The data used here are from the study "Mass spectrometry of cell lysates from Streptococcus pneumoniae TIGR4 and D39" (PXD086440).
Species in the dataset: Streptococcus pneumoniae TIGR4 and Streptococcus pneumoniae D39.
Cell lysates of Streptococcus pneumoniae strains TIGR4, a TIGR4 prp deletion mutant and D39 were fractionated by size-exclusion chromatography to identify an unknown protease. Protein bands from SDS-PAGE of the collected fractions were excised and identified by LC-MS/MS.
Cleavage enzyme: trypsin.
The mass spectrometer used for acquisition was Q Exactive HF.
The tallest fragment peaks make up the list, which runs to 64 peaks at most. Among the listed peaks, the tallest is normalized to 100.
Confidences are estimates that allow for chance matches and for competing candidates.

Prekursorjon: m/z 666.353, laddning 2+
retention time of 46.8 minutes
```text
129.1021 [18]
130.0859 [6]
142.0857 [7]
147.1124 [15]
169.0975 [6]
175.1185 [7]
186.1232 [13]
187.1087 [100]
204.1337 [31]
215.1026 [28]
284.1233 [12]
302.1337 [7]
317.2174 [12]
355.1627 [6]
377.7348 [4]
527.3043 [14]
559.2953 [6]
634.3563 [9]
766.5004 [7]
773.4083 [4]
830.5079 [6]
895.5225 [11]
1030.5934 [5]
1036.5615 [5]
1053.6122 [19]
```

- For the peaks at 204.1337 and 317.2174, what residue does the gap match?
  gap=113.0837; residue=leucine or isoleucine (L/I); residue mass=113.0841

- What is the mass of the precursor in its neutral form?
  It is 1330.691 Da, since (m/z − 1.00728) × 2 gives that value.

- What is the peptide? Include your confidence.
  DVSAEM(ox)RPIIGK (near certain, 99%)

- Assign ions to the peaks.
  a(2): 187.1087
y(2): 204.1337
b(2): 215.1026
y(1)-H2O: 129.1021
y(1): 147.1124
y(2)-H2O: 186.1232
b(3)-H2O: 284.1233
y(3): 317.2174
prec-CH4SO++: 634.3563
b(3): 302.1337
y(1)-NH3: 130.0859
b(4)-H2O: 355.1627